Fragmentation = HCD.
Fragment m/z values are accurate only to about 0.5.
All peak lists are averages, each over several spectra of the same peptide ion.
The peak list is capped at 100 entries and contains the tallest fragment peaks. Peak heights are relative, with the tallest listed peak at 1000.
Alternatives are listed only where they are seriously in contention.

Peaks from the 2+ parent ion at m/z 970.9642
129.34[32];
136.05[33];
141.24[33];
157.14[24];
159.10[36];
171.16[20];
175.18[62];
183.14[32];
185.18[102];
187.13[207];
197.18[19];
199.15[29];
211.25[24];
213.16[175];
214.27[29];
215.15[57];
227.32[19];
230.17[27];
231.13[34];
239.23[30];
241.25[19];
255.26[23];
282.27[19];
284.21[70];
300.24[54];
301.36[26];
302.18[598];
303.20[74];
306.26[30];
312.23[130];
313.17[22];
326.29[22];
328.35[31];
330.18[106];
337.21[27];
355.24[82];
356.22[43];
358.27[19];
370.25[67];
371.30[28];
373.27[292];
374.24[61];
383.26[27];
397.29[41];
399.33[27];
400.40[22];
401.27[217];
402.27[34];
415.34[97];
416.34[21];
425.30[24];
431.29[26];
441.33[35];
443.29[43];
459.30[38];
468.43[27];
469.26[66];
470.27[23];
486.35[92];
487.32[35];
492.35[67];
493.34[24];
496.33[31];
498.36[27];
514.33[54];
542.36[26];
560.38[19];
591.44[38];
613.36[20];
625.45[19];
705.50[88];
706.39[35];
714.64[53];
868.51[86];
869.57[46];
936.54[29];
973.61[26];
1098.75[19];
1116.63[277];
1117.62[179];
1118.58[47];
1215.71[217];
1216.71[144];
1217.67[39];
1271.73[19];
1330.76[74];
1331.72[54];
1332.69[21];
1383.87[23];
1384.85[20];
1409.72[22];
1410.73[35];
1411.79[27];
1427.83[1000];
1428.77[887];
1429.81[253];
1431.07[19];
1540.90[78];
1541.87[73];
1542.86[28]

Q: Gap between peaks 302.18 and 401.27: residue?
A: The gap amounts to 99.09; the matching residue is valine (V) at residue mass 99.07.

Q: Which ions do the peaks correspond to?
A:
175.18	y1
306.26	y2
492.35	y3
591.44	y4
705.50	y5
868.51	y6
1116.63	y8
1215.71	y9
1330.76	y10
1427.83	y11
1540.90	y12
187.13	b2
302.18	b3
401.27	b4
514.33	b5
157.14	y1-H2O
1409.72	y11-H2O
1410.73	y11-NH3
284.21	b3-H2O
383.26	b4-H2O
496.33	b5-H2O
373.27	a4
486.35	a5
402.27	b4 13C
493.34	y3 13C
706.39	y5 13C
869.57	y6 13C
1117.62	y8 13C
1216.71	y9 13C
1331.72	y10 13C
1411.79	y11-NH3 13C
1428.77	y11 13C
1541.87	y12 13C

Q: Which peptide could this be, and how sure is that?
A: ADDVLPDVFTYNVWMR - high

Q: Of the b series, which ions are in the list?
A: b2, b3, b4 and b5.

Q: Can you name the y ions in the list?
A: y1, y2, y3, y4, y5, y6, y8, y9, y10, y11 and y12.